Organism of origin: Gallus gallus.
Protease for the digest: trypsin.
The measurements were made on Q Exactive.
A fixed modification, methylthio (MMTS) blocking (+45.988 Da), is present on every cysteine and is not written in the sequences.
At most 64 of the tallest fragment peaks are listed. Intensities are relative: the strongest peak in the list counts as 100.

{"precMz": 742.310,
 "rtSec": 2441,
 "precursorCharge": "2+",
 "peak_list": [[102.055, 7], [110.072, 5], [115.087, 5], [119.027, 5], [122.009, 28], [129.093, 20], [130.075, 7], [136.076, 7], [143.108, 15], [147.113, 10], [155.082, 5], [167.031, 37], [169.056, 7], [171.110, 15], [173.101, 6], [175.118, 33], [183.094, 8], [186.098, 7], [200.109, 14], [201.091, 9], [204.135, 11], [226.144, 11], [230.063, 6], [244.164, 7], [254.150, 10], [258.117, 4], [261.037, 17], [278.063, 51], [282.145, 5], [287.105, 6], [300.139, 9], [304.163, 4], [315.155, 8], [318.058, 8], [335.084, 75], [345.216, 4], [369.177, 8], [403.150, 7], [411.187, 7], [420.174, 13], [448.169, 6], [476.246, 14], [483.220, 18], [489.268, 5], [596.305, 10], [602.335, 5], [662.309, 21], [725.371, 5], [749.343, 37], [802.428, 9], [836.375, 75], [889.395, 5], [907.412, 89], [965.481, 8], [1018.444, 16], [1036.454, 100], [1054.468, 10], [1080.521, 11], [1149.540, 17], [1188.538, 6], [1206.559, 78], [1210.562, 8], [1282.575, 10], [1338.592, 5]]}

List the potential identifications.
CQGLEASSGETAER (prob. 99%)

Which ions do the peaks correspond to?
y10 (1036.454), y9 (907.412), y12 (1206.559), y8 (836.375), b3 (335.084), b2 (278.063), y7 (749.343), y1 (175.118), a1 (122.009), y6 (662.309), b2-NH3 (261.037), y11 (1149.540), y10-H2O (1018.444), y4 (476.246), a4 (420.174), b3-NH3 (318.058), imm(E) (102.055), b4 (448.169), y9-H2O (889.395), y2 (304.163)

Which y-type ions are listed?
y1, y2, y4, y6, y7, y8, y9, y10, y11 and y12.

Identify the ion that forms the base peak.
mz=1036.454; ion=y10; description=the last 10 residues (EASSGETAER), charge 1+

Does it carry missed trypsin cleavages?
Zero.

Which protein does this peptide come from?
Scaffold attachment factor B2 (SAFB2, A0A8V1AD39), residues 349 to 362; the same sequence is also encoded elsewhere (other genes: 1).